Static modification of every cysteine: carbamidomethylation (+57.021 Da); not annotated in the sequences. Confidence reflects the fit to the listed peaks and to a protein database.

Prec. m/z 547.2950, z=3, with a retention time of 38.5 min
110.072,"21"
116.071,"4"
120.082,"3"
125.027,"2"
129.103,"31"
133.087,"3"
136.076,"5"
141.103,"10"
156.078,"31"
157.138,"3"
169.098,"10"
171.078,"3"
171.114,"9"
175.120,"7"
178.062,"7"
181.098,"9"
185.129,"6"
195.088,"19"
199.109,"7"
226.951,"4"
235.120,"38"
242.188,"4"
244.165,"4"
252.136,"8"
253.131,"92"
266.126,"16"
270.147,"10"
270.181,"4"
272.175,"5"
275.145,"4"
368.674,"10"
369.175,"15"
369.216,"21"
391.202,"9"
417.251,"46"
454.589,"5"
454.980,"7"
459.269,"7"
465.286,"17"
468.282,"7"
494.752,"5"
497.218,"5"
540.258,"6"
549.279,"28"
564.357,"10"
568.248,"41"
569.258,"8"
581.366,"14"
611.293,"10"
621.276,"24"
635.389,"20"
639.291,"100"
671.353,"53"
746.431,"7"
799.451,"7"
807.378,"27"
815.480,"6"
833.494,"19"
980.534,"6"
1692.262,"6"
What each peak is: y_1 156.08, y_2 253.13, y_4 465.29, y_5 564.36, y_6 635.39, y_8 833.49, y_8++ 417.25, b_2 195.09, b_3 266.13, b_6 497.22, b_7 568.25, b_8 639.29, b_9++ 368.67, b_10 807.38, y_2-H2O 235.12, y_8-H2O 815.48, b_8-H2O 621.28, a_7 540.26, a_8 611.29, internal AP-CO 141.10, internal AP 169.10, internal AV 171.11, internal PT-H2O 181.10, internal PT 199.11, internal APT-H2O 252.14, internal APT 270.15, internal AVV 270.18, internal PTAV 369.22, internal PTAVV 468.28, internal PTAVVL 581.37, imm. H 110.07
Match: GHASSGAAPAPTAVVLPH (high, 99%)
Formula: C72H114N22O22; Precursor error: +9.4 ppm; Bond coverage: 12 of 17; Protein match: POU domain class 2-associating factor 1 (POU2AF1, Q16633); Position in protein: 37-54; Organism: Homo sapiens

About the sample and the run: The biological source of the sample is Homo sapiens. Spectra were acquired by HCD fragmentation.